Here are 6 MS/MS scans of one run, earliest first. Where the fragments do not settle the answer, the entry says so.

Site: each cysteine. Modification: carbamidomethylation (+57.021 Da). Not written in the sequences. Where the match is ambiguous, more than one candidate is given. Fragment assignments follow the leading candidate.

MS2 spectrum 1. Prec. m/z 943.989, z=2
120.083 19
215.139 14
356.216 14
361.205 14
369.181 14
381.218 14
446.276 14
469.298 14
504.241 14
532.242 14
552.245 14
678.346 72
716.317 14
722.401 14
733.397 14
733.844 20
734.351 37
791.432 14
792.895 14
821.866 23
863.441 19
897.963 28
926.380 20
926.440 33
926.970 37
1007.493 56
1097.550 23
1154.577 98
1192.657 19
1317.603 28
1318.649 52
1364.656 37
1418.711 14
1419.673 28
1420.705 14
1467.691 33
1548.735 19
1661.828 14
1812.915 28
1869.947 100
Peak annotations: y(3) +AYK 381.218, y(6) +PAE 678.346, y(7) +L 791.432, y(9) +TD 1007.493, y(10) +F 1154.577, y(12) +TY 1418.711, b(4) 469.298, LLE internal 356.216, PAEA internal 369.181, PAEAY internal 532.242, F immonium 120.083
First choice: LLLETYFTDLPAEAYK
Match confidence: 0.90
Not ruled out: none close
Elemental formula: C90H135N17O27
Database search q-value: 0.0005

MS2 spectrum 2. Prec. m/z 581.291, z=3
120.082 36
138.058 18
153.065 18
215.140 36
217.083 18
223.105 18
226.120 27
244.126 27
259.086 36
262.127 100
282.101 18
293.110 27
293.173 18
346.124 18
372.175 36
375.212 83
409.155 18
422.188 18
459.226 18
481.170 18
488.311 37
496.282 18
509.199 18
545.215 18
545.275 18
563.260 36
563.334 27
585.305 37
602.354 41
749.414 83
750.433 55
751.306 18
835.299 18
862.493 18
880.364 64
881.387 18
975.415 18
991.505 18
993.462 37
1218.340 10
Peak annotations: y(4) 488.311, y(5) +N 602.354, y(6) +F 749.414, y(6)²⁺ 375.212, y(7) +L 862.493, y(8)²⁺ +E 496.282, b(3) +IEE 372.175, b(6) +YSE 751.306, b(7) +E 880.364, y(2)-H2O 244.126, b(8)-H2O 975.415, a(2) 215.140, SE internal 217.083, EY internal 293.110, SEE internal 346.124, F immonium 120.082
First choice: IEEYSEELFNLLDK
Match confidence: 0.90
Not ruled out: none close
Elemental formula: C79H120N16O28
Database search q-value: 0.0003

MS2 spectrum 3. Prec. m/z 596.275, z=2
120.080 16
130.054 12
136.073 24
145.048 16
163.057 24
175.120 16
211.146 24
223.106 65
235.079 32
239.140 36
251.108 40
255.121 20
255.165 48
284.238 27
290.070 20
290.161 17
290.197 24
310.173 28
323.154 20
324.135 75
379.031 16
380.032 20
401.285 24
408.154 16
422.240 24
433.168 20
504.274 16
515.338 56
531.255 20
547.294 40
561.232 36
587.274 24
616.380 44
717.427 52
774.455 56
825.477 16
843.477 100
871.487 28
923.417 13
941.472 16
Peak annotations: y(1) +R 175.120, y(3) +LL 401.285, y(4) +N 515.338, y(5) +T 616.380, y(6) +T 717.427, y(7) +G 774.455, b(2) +SY 251.108, y(8)-H3PO4 843.477, y(8)-H2O 923.417, y(8)-H3PO4²⁺ 422.240, a(2) 223.106, precursor-H3PO4²⁺ 547.294, precursor-H2O²⁺ 587.274
First choice: SYS[+79.9663]GTTNLLR
Match confidence: 0.99
Not ruled out: none close
Elemental formula: C47H79N14O20P

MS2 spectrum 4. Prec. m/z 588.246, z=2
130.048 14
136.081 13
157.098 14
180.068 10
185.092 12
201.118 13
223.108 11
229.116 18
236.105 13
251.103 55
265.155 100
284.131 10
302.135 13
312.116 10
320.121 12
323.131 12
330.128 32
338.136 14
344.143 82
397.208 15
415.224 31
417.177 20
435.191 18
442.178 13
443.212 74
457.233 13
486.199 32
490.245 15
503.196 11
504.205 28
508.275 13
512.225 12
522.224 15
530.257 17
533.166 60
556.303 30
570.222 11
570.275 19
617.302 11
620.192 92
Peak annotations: y(4) 533.166, y(5) +S 620.192, b(2) +ID 229.116, b(3) +D 344.143, b(4) +V 443.212, b(5) +I 556.303, y(2)-H3PO4 251.103, y(3)-H3PO4 338.136, y(4)-H3PO4 435.191, y(5)-H3PO4 522.224, SP-CO internal 157.098, SP internal 185.092, DDV internal 330.128
First choice: IDDVISPSS[+79.9663]Y
Match confidence: 0.75
Not ruled out: IDDVISPS[+79.9663]SY (0.10); IDDVISPSSY[+79.9663] (0.10)
The site of the modification is ambiguous.

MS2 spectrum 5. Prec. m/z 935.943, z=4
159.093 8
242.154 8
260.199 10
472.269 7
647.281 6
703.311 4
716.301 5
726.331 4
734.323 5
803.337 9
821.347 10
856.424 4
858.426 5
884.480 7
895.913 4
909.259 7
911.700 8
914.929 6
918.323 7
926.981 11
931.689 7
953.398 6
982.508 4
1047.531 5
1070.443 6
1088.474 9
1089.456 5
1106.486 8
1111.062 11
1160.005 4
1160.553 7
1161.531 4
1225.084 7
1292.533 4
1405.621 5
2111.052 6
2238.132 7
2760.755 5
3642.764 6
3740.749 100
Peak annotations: y(2) +LK 260.199, y(4) +PD 472.269, y(21)²⁺ 1225.084, b(6) 647.281, b(7) +S 734.323, b(8) +S 821.347, b(11) +PST 1106.486, b(12) +W 1292.533, b(13) +L 1405.621, b(13)²⁺ 703.311, b(16)²⁺ +QQE 895.913, y(17)-H3PO4²⁺ 926.981, y(20)-H3PO4 2238.132, b(7)-H2O 716.301, b(8)-H2O 803.337, b(11)-H2O 1088.474, precursor-NH3⁴⁺ 931.689, precursor 3740.749, W immonium 159.093
First choice: TSFSHSSSPSTWLQQETSIS[+79.9663]PKREDTVNAPDLK
Match confidence: 0.50
Not ruled out: TSFSHSSSPSTWLQQETS[+79.9663]ISPKREDTVNAPDLK (0.15); TSFSHSSSPSTWLQQETSISPKREDT[+79.9663]VNAPDLK (0.10); TSFSHSSSPSTWLQQET[+79.9663]SISPKREDTVNAPDLK (0.10)
The site of the modification is ambiguous.

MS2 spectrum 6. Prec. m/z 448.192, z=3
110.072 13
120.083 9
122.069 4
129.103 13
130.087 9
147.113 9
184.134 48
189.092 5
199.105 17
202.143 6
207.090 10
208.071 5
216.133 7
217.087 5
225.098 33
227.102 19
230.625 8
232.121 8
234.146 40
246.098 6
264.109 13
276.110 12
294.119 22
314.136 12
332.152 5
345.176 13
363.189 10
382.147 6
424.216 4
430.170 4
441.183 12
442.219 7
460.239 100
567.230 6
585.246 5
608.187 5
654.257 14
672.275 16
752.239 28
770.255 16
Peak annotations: y(1) +K 147.113, y(2) +S 234.146, y(3) +E 363.189, y(4) +P 460.239, y(4)²⁺ 230.625, b(2) +SH 225.098, b(7) 770.255, y(1)-H2O 129.103, y(1)-NH3 130.087, y(2)-H2O 216.133, y(3)-H2O 345.176, b(2)-H2O 207.090, b(3)-H3PO4 294.119, b(5)-H2O 608.187, b(6)-H3PO4 585.246, b(7)-H3PO4 672.275, b(7)-H2O 752.239, PE internal 227.102, PES internal 314.136, H immonium 110.072, F immonium 120.083
First choice: SHS[+79.9663]FSGSIPESK
Match confidence: 0.85
Not ruled out: SHSFS[+79.9663]GSIPESK (0.10)
The site of the modification is ambiguous.
Elemental formula: C54H84N15O23P

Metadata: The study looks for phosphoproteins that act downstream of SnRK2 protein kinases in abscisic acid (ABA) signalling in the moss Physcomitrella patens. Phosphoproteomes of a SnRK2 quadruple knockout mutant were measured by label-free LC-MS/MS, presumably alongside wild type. Sample conditions: organism: Physcomitrella patens. Proteins were digested with trypsin. The experiment used TripleTOF 5600 as its mass spectrometer.